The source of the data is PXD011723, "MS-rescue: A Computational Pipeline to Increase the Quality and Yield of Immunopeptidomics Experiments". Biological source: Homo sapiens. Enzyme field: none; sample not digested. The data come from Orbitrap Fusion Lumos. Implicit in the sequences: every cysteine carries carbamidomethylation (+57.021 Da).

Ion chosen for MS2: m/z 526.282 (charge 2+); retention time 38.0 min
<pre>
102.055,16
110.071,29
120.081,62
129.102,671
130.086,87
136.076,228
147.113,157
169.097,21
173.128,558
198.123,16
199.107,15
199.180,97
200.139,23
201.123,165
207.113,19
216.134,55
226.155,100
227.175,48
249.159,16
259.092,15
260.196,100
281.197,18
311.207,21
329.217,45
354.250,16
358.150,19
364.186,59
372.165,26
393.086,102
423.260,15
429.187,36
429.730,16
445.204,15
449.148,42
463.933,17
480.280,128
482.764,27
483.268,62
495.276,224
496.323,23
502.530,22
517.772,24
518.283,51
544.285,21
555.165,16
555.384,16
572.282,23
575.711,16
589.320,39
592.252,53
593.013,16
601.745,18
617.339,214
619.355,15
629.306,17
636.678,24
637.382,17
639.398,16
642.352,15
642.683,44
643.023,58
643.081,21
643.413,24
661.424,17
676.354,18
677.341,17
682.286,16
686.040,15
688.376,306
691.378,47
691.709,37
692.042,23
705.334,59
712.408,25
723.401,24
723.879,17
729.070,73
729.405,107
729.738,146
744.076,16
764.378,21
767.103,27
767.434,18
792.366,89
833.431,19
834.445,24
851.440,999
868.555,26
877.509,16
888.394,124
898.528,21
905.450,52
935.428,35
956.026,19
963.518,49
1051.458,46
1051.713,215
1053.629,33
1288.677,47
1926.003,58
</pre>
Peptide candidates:
1. SLYAHGYLK (confidence 0.99)
PTMs: none | Elemental formula: C50H74N12O13 | Calculated monoisotopic mass: 1050.5498 Da | Intensity explained: 57% | Bond coverage: 8 of 8 | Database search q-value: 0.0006 | Source protein: RNA-binding protein 10 (RBM10, P98175) | Residues the ladder does not order: none
Marked peaks: {"851.440": "y7+", "129.102": "y1-H2O+", "173.128": "a2+", "688.376": "y6+", "136.076": "imm. Y", "617.339": "y5+", "201.123": "b2+", "147.113": "y1+", "480.280": "y4+", "260.196": "y2+", "792.366": "b7+", "130.086": "y1-NH3+", "364.186": "b3+", "905.450": "b8+", "429.187": "int. YAHG", "110.071": "imm. H", "482.764": "y8++", "372.165": "int. YAH", "517.772": "prec-NH3++", "572.282": "b5+", "544.285": "a5+", "358.150": "int. HGY", "629.306": "b6+", "423.260": "y3+"}